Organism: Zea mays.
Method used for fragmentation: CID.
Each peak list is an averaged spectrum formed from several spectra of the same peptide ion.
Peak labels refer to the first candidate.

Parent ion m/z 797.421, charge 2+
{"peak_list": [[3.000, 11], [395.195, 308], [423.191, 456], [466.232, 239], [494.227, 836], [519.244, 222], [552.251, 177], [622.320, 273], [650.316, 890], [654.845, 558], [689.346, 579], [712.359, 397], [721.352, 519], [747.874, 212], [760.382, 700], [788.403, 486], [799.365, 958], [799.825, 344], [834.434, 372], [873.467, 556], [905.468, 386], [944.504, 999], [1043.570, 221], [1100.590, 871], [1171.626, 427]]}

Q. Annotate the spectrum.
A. 944.50 y10; 650.32 b7; 1100.59 y12; 494.23 b5; 760.38 y8; 689.35 y7; 654.85 y14++; 873.47 y9; 721.35 b8; 788.40 p-H2O++; 423.19 b4; 1171.63 y13; 712.36 y15++; 905.47 b10; 834.43 b9; 395.20 a4; 622.32 a7; 466.23 a5; 519.24 y5; 1043.57 y11; 747.87 y16++

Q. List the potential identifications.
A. VADHAGVALAGLTADGR
Confidence: high

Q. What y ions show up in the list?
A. y5, y7, y8, y9, y10, y11, y12, y13, y14, y15 and y16.